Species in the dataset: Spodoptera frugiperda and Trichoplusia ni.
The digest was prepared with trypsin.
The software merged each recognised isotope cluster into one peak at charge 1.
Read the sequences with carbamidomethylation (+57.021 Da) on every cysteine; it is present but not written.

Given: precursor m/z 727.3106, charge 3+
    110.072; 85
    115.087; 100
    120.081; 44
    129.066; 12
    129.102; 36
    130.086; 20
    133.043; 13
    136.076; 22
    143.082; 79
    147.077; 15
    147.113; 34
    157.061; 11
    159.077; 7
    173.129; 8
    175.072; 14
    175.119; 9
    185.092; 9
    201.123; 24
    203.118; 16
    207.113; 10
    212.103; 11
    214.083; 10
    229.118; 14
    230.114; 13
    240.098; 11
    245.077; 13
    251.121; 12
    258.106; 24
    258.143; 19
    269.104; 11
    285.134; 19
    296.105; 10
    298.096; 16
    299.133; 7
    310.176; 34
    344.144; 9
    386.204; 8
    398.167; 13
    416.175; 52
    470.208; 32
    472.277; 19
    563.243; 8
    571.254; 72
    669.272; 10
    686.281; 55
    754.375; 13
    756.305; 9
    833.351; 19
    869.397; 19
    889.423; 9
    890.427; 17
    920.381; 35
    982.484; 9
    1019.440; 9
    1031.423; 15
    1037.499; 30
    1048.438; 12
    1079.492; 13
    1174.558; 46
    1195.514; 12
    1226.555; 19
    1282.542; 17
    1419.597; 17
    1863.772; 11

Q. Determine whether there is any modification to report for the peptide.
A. Yes, modified as follows: deamidation on N15.

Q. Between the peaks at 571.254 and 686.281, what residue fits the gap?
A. The gap amounts to 115.027; the matching residue is asparagine (N) with deamidation at residue mass 115.027.

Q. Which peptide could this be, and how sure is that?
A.
* AASSGNLCHSFQSFN(+0.98)TCYK - 99%

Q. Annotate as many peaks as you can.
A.
y1: 147.113
y2: 310.176
y3: 470.208
y4: 571.254
y5: 686.281
y6: 833.351
y7: 920.381
y8: 1048.438
y9: 1195.514
y10: 1282.542
y11: 1419.597
y15: 1863.772
b2: 143.082
b3: 230.114
y1-18: 129.102
y1-17: 130.086
y2-17(2+): 147.077
y8-17: 1031.423
b3-18: 212.103
b4-18: 299.133
a2: 115.087
internal-SS-18: 157.061
internal-AS: 159.077
internal-SS: 175.072
internal-CH: 298.096
imm(H): 110.072
imm(F): 120.081
imm(C(cam)): 133.043
imm(Y): 136.076

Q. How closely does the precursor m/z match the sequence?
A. The calculated m/z equals 727.3106; accordingly, the error equals 0.0 ppm.

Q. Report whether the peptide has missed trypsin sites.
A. Zero.